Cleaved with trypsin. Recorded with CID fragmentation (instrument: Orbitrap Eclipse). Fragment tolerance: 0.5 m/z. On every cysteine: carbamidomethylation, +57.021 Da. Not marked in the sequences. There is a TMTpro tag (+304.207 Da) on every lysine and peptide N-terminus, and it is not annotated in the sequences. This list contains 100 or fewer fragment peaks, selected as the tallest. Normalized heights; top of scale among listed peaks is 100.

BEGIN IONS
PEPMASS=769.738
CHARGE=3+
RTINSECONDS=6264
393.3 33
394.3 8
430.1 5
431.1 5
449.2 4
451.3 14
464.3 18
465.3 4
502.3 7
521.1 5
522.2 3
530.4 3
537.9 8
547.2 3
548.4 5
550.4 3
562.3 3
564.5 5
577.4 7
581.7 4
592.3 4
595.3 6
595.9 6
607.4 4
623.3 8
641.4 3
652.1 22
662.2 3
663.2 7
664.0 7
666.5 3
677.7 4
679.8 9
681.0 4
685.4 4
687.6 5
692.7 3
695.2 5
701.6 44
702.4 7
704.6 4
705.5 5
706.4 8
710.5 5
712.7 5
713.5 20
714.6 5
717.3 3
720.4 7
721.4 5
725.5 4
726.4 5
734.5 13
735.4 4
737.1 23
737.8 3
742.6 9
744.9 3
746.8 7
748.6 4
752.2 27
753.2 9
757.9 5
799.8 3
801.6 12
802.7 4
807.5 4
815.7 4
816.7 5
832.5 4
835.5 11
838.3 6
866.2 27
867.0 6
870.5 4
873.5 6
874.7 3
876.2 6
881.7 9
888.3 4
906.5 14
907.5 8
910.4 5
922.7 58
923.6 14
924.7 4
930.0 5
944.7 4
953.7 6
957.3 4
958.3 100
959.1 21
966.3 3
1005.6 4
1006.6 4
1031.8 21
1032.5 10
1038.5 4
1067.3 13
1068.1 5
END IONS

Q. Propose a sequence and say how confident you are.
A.
1. AACGPELADLVAEELAFAR (firm, 99%)

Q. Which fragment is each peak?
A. 393.3 [y(3)+], 394.3 [y(3)+ M+1], 464.3 [y(4)+], 465.3 [y(4)+ M+1], 537.9 [b(8)++], 577.4 [y(5)+], 607.4 [b(3)+], 652.1 [b(10)++], 701.6 [b(11)++], 706.4 [y(6)+], 737.1 [b(12)++], 801.6 [b(13)++], 835.5 [y(7)+], 866.2 [b(14)++], 906.5 [y(8)+], 907.5 [y(8)+ M+1], 922.7 [b(15)++], 958.3 [b(16)++], 1005.6 [y(9)+], 1031.8 [b(17)++], 1067.3 [b(18)++]

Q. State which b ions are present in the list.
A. b3, b8, b10, b11, b12, b13, b14, b15, b16, b17 and b18.

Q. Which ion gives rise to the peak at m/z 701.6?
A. That peak, m/z 701.6, is b(11)++: the first 11 residues (AACGPELADLV), charge 2+.

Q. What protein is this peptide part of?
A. Isoform 2 of Uncharacterized protein ZSWIM9 (ZSWIM9, Q86XI8-2), residues 828 to 846.

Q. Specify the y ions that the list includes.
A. y3, y4, y5, y6, y7, y8 and y9.